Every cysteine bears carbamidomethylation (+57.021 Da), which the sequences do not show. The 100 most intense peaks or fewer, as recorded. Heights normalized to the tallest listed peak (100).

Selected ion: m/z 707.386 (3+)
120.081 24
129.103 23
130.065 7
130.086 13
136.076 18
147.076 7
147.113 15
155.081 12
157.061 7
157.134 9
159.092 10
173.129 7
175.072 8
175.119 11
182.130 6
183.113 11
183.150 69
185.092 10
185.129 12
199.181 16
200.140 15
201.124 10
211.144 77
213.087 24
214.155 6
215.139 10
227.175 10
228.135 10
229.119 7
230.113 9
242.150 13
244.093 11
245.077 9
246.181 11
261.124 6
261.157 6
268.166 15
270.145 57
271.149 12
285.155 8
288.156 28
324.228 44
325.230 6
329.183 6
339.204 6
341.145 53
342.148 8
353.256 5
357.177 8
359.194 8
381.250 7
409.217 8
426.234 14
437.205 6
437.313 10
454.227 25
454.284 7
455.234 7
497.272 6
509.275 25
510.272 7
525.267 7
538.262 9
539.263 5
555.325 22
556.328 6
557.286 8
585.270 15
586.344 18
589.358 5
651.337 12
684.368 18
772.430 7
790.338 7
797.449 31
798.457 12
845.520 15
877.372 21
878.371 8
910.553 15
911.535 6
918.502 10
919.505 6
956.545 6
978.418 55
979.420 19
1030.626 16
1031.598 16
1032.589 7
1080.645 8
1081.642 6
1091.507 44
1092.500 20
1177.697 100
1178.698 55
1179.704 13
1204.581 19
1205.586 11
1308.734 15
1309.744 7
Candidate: SSIAPDQLMPGLILETGHIK
Probability correct: 99%
Modifications: none
Formula: C94H158N24O29S
Theoretical neutral mass: 2119.1347 Da
Bond coverage: 12 of 19
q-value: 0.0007
Neutral mass: 2119.136 Da
Marked peaks: y11 1177.697, b3-H2O 270.145, y11+i 1178.698, internal PDQ 341.145, y7 797.449, b3 288.156, y1-H2O 129.103, y5 555.325, y6 684.368, y8 910.553, internal PDQLM 585.270, internal PGL 268.166, y12 1308.734, y1 147.113, y11+2i 1179.704, y1-NH3 130.086, b3-H2O+i 271.149, y7+i 798.457, y10 1080.645, internal PDQ+i 342.148, b2 175.072, b4 359.194, internal TGHI 409.217, internal DQL 357.177, y12+i 1309.744, b2-H2O 157.061, a2 147.076, internal PGLI 381.250, y4 454.284, y10+i 1081.642, y5+i 556.328, y11^2 589.358

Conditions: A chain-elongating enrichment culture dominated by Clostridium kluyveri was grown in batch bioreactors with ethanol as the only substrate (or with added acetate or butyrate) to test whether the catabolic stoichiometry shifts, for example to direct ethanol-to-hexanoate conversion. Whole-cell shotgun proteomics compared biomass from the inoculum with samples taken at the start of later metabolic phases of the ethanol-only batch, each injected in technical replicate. Sample details: organism: Clostridium kluyveri-dominated enrichment culture; material: cell pellet; medium: mineral medium. Proteolytic enzyme: trypsin. Acquisition: HCD on Q Exactive.